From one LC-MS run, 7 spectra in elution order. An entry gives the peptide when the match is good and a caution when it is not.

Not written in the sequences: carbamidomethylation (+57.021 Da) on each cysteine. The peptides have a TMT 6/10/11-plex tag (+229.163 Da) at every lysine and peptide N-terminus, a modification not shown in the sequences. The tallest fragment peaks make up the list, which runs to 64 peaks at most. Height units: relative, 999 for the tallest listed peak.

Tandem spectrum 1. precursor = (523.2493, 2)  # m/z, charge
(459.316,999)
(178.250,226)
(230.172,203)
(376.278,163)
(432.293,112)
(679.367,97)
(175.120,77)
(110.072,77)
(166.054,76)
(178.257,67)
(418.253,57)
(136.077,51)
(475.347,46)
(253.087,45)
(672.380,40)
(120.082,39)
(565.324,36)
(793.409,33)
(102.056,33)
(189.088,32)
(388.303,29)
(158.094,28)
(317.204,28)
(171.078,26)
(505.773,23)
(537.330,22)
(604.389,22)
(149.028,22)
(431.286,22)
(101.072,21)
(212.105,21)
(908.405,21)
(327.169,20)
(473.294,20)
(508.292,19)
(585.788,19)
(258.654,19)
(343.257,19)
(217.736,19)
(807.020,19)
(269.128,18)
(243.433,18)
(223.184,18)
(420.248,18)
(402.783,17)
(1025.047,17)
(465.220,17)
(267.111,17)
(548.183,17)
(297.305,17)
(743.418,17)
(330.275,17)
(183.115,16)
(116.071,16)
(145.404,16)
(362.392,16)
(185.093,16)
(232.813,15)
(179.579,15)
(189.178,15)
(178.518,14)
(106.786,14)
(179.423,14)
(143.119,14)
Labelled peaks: 230.172: cleaved tag; 679.367: b4; 166.054: y1; 418.253: b2; 253.087: y2; 120.082: Imm-F; 565.324: b3; 793.409: b5; 102.056: y1-CH4SO; 189.088: y2-CH4SO; 317.204: b1; 537.330: a3
Call: STFNNSM(+15.99), probability 80% / another sequence or form, probability 20%

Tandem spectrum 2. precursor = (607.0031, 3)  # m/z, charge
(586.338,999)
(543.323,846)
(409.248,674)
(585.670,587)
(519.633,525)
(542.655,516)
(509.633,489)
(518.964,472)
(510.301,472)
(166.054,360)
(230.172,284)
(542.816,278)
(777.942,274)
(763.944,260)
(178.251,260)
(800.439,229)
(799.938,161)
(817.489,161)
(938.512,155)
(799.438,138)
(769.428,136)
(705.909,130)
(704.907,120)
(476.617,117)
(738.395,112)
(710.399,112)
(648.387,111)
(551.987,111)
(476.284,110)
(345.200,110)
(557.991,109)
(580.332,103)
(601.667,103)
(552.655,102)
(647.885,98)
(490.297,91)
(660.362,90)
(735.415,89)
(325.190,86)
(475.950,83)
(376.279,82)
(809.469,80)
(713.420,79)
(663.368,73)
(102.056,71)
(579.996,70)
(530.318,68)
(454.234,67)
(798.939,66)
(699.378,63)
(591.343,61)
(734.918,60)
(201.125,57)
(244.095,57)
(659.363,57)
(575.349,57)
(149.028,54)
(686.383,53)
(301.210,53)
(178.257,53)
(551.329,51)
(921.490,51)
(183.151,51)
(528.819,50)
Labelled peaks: 409.248: b3²⁺; 585.670: p-CH4SO³⁺; 166.054: y1; 230.172: cleaved tag; 542.816: b5-NH3²⁺; 777.942: b9²⁺; 817.489: b3; 938.512: y8-CH4SO; 769.428: b9-NH3²⁺; 704.907: b8-NH3²⁺; 648.387: b7-NH3²⁺+i; 345.200: b1; 647.885: b7-NH3²⁺; 325.190: internal PLN; 713.420: b8²⁺; 102.056: Imm-E; 454.234: internal PLNE; 591.343: b6-NH3²⁺; 201.125: y2-CH4SO; 551.329: b5²⁺
Call: DKDQRPLNEVM(+15.99), probability 99%
Mods: oxidation on M11
Precursor error: +9.0 ppm
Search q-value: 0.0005
Protein: D-lactate dehydrogenase (cytochrome) (Dhaf_3228, B8G1J4)
Specificity: one end was not made by the enzyme
Stretches of unproven order: K2-D3, Q4-R5, P6-N8

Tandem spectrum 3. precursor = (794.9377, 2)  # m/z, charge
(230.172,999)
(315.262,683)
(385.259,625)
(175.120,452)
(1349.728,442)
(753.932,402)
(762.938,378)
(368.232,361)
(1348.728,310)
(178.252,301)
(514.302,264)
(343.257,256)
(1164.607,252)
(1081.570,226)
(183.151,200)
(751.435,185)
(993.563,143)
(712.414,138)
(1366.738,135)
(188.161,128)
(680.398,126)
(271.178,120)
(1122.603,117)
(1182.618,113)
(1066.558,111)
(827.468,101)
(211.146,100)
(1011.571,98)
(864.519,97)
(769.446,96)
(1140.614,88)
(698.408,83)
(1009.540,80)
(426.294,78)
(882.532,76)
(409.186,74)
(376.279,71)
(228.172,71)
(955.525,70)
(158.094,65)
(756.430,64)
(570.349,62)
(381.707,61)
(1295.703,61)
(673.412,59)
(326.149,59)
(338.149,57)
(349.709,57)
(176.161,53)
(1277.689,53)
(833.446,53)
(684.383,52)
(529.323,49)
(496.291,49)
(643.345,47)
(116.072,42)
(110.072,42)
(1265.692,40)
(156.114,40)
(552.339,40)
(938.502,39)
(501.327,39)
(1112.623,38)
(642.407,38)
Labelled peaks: 230.172: cleaved tag; 315.262: a1; 385.259: y3; 175.120: y1; 368.232: y3-NH3; 514.302: y4; 343.257: b1; 271.178: y2-NH3; 1066.558: y9-NH3; 827.468: y7; 955.525: y8; 158.094: y1-NH3; 756.430: y6; 833.446: b5; 496.291: y4-H2O; 643.345: y5; 938.502: y8-NH3
Call: IM(+31.99)QQALEEPLR, probability 90%
Mods: dioxidation on M2
Precursor error: +7.2 ppm
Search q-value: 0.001
Protein: 60 kDa chaperonin (Dhaf_0740, B8FW18)
Stretches of unproven order: M2-Q3, P9-L10

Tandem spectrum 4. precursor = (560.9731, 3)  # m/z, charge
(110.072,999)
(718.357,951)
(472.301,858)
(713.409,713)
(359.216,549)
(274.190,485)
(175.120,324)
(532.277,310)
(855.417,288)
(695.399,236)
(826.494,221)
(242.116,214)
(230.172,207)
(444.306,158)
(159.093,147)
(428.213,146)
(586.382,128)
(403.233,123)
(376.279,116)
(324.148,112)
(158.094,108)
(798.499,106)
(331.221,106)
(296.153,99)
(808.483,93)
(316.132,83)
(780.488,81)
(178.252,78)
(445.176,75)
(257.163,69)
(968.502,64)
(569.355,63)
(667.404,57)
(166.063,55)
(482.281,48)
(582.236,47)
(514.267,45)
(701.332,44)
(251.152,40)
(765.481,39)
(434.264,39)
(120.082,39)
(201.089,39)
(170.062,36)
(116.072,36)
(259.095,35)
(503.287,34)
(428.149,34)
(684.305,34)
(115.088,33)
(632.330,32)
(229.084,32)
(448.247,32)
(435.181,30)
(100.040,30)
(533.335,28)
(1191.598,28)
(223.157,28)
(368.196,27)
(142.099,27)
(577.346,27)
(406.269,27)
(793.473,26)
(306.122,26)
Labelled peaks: 110.072: Imm-H; 718.357: y5; 472.301: b2; 713.409: b4; 359.216: b1; 274.190: y2; 175.120: y1; 532.277: y4; 855.417: y6; 695.399: b4-H2O; 826.494: b5; 242.116: internal P(+15.99)Q; 230.172: cleaved tag; 444.306: a2; 159.093: Imm-W; 428.213: y6²⁺; 403.233: y3; 324.148: internal HW; 158.094: y1-NH3; 798.499: a5; 331.221: a1; 296.153: internal HW-CO; 808.483: b5-H2O; 316.132: internal WE; 445.176: internal WEE; 257.163: y2-NH3; 968.502: y7; 482.281: b6²⁺; 582.236: internal HWEE; 514.267: y4-H2O; 701.332: y5-NH3; 251.152: internal IH; 259.095: internal EE; 1191.598: y9-H2O; 223.157: internal IH-CO
Call: ELP(+15.99)QIHWEEVR, probability 50% / another sequence or form, probability 50%

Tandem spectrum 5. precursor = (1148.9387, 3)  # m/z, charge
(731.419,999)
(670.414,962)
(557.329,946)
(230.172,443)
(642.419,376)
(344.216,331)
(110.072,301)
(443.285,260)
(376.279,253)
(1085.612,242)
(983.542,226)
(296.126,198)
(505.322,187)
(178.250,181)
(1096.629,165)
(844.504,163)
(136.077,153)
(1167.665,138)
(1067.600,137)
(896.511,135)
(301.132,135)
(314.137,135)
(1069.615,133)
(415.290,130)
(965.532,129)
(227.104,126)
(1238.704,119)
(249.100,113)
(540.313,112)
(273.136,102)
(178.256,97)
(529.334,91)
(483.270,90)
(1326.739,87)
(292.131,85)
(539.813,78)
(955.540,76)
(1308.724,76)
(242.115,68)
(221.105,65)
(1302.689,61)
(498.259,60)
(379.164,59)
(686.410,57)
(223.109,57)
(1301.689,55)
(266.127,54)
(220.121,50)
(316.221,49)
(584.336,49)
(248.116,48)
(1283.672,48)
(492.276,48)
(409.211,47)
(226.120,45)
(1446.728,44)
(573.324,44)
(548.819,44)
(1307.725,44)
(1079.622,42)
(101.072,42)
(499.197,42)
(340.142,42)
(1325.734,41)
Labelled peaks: 731.419: y4; 670.414: b4; 557.329: b3; 230.172: cleaved tag; 642.419: a4; 344.216: b1; 110.072: Imm-H; 443.285: b2; 376.279: y1; 1085.612: y7; 983.542: b7; 296.126: internal PES-H2O; 505.322: y2; 1096.629: b8; 844.504: y5; 136.077: Imm-Y; 1167.665: b9; 1067.600: y7-H2O; 896.511: b6; 301.132: internal HY; 314.137: internal PES; 415.290: a2; 965.532: b7-H2O; 227.104: internal PE; 1238.704: b10; 273.136: internal HY-CO; 529.334: a3; 292.131: internal YQ; 955.540: y6-NH3; 242.115: internal P(+15.99)Q; 1302.689: y9+i; 498.259: internal PESIA; 379.164: internal SYQ; 1301.689: y9; 266.127: internal QH; 316.221: a1; 1283.672: y9-H2O; 1307.725: b11-H2O; 101.072: Imm-Q; 1325.734: b11
Call: NVNIPESIAASYQVQHYSEP(+15.99)QLPEEK, probability 75% / another sequence or form, probability 25%

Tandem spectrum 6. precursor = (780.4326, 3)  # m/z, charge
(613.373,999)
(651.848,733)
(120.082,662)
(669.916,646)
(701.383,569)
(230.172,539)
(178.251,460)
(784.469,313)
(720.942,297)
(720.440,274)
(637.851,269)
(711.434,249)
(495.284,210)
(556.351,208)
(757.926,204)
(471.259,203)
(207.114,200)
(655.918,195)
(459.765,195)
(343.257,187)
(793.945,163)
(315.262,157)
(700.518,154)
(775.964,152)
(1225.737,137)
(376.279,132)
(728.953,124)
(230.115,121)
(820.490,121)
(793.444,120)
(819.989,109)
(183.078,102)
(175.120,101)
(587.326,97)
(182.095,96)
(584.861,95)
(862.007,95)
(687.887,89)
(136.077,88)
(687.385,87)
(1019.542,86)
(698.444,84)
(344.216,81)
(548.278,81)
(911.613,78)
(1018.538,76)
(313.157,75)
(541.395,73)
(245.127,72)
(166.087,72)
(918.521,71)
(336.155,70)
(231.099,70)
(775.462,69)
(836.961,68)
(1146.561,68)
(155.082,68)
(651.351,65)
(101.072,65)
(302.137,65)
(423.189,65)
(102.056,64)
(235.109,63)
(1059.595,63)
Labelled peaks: 613.373: b8²⁺; 120.082: Imm-F; 669.916: b9²⁺; 230.172: cleaved tag; 784.469: b11²⁺; 720.942: b10²⁺+i; 720.440: b10²⁺; 711.434: b10-H2O²⁺; 556.351: b6²⁺; 207.114: internal SF-CO; 343.257: b1; 315.262: a1; 700.518: b2; 1225.737: b8; 230.115: internal TQ; 820.490: b12²⁺+i; 819.989: b12²⁺; 584.861: b7²⁺; 911.613: b4; 313.157: y2; 166.087: y1; 231.099: internal TE; 775.462: b11-H2O²⁺; 101.072: Imm-Q; 302.137: internal ATE; 102.056: Imm-E; 235.109: internal SF
Call: IKPNAEGGITQATEASFF, probability 99%
Mods: only the fixed ones
Precursor error: +7.9 ppm
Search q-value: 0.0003
Protein: Uncharacterized protein (Dhaf_2784, B8FX89)
Specificity: one end was not made by the enzyme
Stretches of unproven order: P3-N4, A5-E6, T13-S16

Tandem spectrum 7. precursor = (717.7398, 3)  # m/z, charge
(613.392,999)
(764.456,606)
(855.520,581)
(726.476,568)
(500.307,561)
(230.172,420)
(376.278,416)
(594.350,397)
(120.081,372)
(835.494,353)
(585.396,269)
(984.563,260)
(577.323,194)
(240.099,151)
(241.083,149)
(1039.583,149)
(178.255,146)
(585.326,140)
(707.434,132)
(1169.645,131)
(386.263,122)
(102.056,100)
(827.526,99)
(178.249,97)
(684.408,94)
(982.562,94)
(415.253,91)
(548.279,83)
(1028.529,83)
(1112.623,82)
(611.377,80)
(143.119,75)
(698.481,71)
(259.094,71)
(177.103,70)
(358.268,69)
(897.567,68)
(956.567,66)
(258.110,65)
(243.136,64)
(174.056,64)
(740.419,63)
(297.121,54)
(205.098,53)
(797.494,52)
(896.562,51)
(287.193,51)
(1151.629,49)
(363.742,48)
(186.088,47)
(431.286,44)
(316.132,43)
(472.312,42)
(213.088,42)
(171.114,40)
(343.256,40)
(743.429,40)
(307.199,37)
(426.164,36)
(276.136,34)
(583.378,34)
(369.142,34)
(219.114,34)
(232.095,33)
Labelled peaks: 613.392: b4; 764.456: y4; 855.520: b6; 726.476: b5; 500.307: b3; 230.172: cleaved tag; 376.278: y1; 594.350: y2; 120.081: Imm-F; 835.494: y5; 585.396: a4; 984.563: b7; 577.323: y2-NH3; 240.099: internal EQ-H2O; 241.083: internal EE-H2O; 1039.583: y7; 707.434: y3; 1169.645: b9; 386.263: b2; 102.056: Imm-E; 827.526: a6; 982.562: y6; 1112.623: b8; 143.119: internal GL-CO; 698.481: a5; 259.094: internal EE; 177.103: internal GF-CO; 358.268: a2; 956.567: a7; 258.110: internal EQ; 243.136: internal LE; 205.098: internal GF; 287.193: b1; 1151.629: b9-H2O; 186.088: internal QG; 472.312: a3; 171.114: internal GL; 276.136: internal GFA; 219.114: internal FA
Call: GVNLLEEQGFAGLW(+31.99)K, probability 90%
Mods: dioxidation on W14
Precursor error: +9.2 ppm
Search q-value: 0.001
Protein: Alanine racemase (Dhaf_4842, B8FZ85)
Stretches of unproven order: none

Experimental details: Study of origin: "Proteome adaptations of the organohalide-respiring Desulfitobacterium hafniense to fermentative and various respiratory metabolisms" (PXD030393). Species: Desulfitobacterium hafniense DCB-2. Recorded for this sample: strain: DCB-2; material: cells; extract: OFF-Gel peptide fraction; fraction: 02. Protein digestion was performed with trypsin. Spectra were acquired by HCD fragmentation; the instrument was Orbitrap Fusion Lumos.